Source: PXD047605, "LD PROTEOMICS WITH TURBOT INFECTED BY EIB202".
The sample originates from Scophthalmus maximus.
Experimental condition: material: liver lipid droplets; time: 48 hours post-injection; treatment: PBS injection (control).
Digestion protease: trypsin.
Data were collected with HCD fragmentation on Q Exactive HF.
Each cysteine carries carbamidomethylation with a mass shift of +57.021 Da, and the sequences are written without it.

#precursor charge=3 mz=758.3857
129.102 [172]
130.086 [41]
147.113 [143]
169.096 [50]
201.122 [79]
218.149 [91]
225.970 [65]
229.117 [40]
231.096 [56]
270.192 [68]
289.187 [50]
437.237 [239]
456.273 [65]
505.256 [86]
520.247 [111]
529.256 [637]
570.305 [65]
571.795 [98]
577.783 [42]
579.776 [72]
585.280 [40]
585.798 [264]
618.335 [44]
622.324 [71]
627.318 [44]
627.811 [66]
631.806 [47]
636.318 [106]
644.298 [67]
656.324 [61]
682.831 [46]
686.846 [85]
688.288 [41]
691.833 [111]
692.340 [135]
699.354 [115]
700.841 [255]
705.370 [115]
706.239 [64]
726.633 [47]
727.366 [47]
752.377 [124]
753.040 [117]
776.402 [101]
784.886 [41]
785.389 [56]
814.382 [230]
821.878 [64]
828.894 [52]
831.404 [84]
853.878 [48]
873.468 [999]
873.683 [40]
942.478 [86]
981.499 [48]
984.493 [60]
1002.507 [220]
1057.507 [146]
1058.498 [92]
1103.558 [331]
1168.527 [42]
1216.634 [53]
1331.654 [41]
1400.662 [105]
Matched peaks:
147.113 → y1 +K
218.149 → y2 +A
289.187 → y3 +A
505.256 → y5 +SE
618.335 → y6 +L
705.370 → y7 +S
776.402 → y8 +A
873.468 → y9 +P
437.237 → y9++
1002.507 → y10 +E
1103.558 → y11 +T
1216.634 → y12 +I
1331.654 → y13 +D
270.192 → b2 +RI
456.273 → b3 +W
570.305 → b4 +N
699.354 → b5 +E
814.382 → b6 +D
942.478 → b7 +K
1057.507 → b8 +D
529.256 → b8++
585.798 → b9++ +I
636.318 → b10++ +T
1400.662 → b11 +E
700.841 → b11++
784.886 → b13++ +PA
129.102 → y1-H2O
130.086 → y1-NH3
201.122 → y2-NH3
984.493 → y10-H2O
520.247 → b8-H2O++
627.318 → b10-H2O++
627.811 → b10-NH3++
691.833 → b11-H2O++
692.340 → b11-NH3++
752.377 → p-H2O+++
169.096 → internal PA
229.117 → internal DI
231.096 → internal TE
785.389 → b13++ isotope
Candidate peptides: {"RIWNEDKDITEPASLSEAAK": "99%"}
Modified residues: none; Chemical formula: C98H157N27O35; Monoisotopic mass: 2272.1335 Da; Mass error: +0.8 ppm; Backbone bonds with an ion: 17 of 19; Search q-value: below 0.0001